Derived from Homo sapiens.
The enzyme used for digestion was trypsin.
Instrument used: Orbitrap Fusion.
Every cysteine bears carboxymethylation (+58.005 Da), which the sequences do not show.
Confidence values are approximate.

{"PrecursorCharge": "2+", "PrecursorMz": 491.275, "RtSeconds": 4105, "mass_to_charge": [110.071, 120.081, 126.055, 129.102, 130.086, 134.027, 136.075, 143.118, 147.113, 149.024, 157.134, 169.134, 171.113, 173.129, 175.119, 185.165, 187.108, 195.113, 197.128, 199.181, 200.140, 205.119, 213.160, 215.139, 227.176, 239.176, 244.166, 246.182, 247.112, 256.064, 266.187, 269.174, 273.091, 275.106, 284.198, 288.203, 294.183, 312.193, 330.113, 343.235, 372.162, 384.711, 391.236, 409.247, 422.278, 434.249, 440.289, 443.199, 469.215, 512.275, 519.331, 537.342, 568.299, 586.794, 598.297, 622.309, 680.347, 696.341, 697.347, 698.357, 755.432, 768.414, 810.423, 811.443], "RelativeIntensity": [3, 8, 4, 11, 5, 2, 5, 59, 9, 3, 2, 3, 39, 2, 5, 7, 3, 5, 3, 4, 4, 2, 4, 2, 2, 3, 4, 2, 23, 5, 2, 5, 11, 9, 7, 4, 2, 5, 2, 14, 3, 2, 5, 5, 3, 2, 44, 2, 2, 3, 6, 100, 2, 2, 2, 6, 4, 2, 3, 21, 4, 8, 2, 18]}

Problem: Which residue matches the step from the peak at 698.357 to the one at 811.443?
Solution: Gap: 113.086 | Match: leucine or isoleucine (L/I) | Residue mass: 113.084

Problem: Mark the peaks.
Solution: y1-H2O+ (129.10), y1-NH3+ (130.09), a2+ (143.12), y1+ (147.11), internal PV-CO (169.13), b2+ (171.11), internal VL-CO (185.17), internal PP (195.11), internal PV (197.13), internal VL (213.16), y2+ (246.18), internal LC-CO (247.11), b3-H2O+ (266.19), y5++ (269.17), internal LC (275.11), b3+ (284.20), internal PPV (294.18), y3+ (343.24), internal LCP (372.16), internal PPPV (391.24), y4-H2O+ (422.28), y4+ (440.29), internal LCPP (469.22), y5+ (537.34), y6+ (698.36), y7+ (811.44)

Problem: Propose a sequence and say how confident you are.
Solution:
#1 AVLCPPPVK: 99%

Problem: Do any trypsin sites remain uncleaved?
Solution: Count: 0.

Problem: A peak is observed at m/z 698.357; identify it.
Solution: Peak m/z 698.357 -> y6+: the last 6 residues (CPPPVK), charge 1+.